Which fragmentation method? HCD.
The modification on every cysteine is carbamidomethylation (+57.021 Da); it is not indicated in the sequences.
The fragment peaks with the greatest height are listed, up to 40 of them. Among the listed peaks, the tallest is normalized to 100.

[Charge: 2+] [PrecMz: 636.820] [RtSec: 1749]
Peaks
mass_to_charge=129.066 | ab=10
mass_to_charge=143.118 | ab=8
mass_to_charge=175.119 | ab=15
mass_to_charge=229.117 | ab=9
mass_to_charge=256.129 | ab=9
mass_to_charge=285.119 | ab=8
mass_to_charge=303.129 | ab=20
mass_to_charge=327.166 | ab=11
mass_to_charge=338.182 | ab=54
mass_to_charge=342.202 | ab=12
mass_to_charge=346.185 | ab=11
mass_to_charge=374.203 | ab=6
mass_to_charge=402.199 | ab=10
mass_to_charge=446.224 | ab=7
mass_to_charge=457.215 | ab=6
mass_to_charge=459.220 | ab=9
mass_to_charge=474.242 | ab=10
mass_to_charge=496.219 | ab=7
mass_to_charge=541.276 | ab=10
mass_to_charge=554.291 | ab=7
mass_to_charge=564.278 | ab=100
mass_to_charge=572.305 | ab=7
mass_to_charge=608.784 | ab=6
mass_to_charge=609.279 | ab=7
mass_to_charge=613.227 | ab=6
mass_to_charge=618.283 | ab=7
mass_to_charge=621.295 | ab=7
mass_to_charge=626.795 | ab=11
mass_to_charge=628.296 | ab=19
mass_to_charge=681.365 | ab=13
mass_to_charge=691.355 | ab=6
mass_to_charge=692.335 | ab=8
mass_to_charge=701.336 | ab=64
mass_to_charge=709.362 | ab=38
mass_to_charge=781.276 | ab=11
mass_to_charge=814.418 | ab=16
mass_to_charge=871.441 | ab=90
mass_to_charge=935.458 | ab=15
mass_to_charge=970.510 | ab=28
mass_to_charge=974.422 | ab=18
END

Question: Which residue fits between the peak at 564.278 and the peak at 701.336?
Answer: Taking the difference yields 137.058, in agreement with histidine (H), residue mass 137.059.

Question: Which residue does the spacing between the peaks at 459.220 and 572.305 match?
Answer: A gap of 113.085 fits leucine or isoleucine (L/I), residue mass 113.084.

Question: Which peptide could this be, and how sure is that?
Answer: SSQVGLHPEYR (confidence 99%)

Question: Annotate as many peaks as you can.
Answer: 175.119 -> y1 | 285.119 -> b3-H2O | 303.129 -> b3 | 338.182 -> y2 | 374.203 -> a4 | 402.199 -> b4 | 459.220 -> b5 | 541.276 -> y9-NH3(2+) | 554.291 -> b6-H2O | 564.278 -> y4 | 572.305 -> b6 | 681.365 -> a7 | 691.355 -> b7-H2O | 692.335 -> b7-NH3 | 701.336 -> y5 | 709.362 -> b7 | 814.418 -> y6 | 871.441 -> y7 | 935.458 -> b9 | 970.510 -> y8

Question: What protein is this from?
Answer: Exostosin-2 (EXT2, Q93063), residues 256 to 266.